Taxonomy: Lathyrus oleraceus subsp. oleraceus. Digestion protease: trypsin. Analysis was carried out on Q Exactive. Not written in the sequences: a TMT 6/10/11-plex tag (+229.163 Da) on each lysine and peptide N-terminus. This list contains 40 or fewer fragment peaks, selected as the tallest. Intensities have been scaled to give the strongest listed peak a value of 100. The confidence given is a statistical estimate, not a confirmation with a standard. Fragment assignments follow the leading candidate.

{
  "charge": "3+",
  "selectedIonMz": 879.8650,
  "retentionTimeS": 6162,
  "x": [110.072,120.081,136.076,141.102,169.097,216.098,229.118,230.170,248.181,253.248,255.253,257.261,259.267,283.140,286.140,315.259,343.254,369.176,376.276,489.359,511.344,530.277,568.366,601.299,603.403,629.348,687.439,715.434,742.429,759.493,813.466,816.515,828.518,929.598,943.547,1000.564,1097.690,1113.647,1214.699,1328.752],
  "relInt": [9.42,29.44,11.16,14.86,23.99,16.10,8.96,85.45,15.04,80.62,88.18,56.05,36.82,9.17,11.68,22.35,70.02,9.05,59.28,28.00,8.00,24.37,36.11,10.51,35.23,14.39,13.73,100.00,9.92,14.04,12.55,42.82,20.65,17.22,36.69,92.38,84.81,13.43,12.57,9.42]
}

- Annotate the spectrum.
  - y1, 376.276
- y2, 489.359
- y3, 603.403
- y5, 759.493
- y6, 816.515
- y7, 929.598
- y9, 1097.690
- b1, 343.254
- b3, 511.344
- b4, 568.366
- b5, 715.434
- b6, 828.518
- b7, 943.547
- b8, 1000.564
- b9, 1113.647
- b10, 1214.699
- b11, 1328.752
- a1, 315.259
- a5, 687.439
- internal-PA-CO, 141.102
- internal-PA, 169.097
- internal-TN, 216.098
- internal-LD, 229.118
- internal-LDG, 286.140
- internal-PAGFLD, 601.299
- imm. F, 120.081
- cleaved tag, 230.170

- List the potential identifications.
  IPAGFLDGITNIVPALGGVNLK
Conf.: 99%

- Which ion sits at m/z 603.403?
  You are looking at y3 at m/z 603.403, which corresponds to the last 3 residues (NLK), charge 1+.